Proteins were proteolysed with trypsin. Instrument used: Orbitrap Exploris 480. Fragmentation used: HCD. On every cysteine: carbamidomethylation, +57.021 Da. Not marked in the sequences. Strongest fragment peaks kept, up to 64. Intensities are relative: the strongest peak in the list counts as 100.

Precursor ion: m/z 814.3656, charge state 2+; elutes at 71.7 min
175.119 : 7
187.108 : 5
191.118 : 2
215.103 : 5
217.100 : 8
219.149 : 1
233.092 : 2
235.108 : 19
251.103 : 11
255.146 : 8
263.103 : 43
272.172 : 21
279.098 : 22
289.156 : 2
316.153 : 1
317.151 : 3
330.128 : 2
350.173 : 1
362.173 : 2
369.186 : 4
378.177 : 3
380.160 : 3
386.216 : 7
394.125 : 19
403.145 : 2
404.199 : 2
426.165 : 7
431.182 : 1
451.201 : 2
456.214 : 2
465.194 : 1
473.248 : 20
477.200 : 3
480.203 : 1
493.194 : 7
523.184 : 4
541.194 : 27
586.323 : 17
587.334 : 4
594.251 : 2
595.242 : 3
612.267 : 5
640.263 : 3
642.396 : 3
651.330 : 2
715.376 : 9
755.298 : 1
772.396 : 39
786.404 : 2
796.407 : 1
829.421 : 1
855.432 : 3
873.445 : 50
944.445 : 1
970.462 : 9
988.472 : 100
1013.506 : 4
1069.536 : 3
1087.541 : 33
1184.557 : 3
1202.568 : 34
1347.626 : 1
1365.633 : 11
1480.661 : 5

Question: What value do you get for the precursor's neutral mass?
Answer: 1626.717 Da, from (m/z − 1.00728) × 2.

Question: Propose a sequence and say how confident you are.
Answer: FDYDVDTGEISNPR
Confidence in the match: 0.99

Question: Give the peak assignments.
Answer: 175.119 is y1, 272.172 is y2, 386.216 is y3, 473.248 is y4, 715.376 is y6, 772.396 is y7, 873.445 is y8, 988.472 is y9, 1087.541 is y10, 1202.568 is y11, 1365.633 is y12, 1480.661 is y13, 263.103 is b2, 426.165 is b3, 541.194 is b4, 640.263 is b5, 755.298 is b6, 255.146 is y2-17, 369.186 is y3-17, 855.432 is y8-18, 970.462 is y9-18, 1069.536 is y10-18, 1184.557 is y11-18, 1347.626 is y12-18, 523.184 is b4-18, 235.108 is a2, 612.267 is a5, 187.108 is int(DV-28), 215.103 is int(DV), 251.103 is int(DY-28), 279.098 is int(DY), 316.153 is int(VDT), 330.128 is int(DVD), 394.125 is int(DYD), 403.145 is int(DTGE), 493.194 is int(DYDV)